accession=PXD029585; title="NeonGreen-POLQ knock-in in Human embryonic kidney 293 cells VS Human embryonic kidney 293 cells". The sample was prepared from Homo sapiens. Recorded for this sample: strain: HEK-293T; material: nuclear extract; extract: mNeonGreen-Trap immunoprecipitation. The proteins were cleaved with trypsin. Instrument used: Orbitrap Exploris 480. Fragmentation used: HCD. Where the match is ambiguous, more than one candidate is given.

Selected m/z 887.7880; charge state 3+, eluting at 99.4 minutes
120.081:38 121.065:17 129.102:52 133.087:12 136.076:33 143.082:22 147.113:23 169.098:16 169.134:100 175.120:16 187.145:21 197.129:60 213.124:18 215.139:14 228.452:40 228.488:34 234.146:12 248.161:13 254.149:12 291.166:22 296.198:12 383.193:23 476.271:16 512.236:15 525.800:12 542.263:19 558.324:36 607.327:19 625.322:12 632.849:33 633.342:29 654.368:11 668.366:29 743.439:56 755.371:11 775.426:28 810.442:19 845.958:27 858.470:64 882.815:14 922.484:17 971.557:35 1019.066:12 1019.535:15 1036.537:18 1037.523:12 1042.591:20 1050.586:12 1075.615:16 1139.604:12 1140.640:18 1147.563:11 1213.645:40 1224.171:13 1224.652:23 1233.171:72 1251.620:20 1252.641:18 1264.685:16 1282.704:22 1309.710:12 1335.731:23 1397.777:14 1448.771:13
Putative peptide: AAAPVVMDVLQTDVSQNFGLELDTK
P(correct): 90%
Chemical formula: C116H189N29O40S; Monoisotopic mass: 2660.3367 Da; Precursor mass error: +2.0 ppm; Intensity explained: 17%; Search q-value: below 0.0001; Source protein: CASP8-associated protein 2 (CASP8AP2, Q9UKL3); Species: Homo sapiens; Precursor neutral mass: 2660.342 Da; Stretches of unproven order: A3-D8, V9-V14, S15-Q16, G19-E21, L22-D23
Explained peaks: [(120.081, "immonium F"), (129.102, "y1-H2O+"), (143.082, "b2+"), (147.113, "y1+"), (248.161, "y2+"), (476.271, "y4+"), (755.371, "b8+"), (775.426, "y7+"), (922.484, "y8+"), (1036.537, "y9+"), (1147.563, "y10-NH3+"), (1251.620, "y11+")]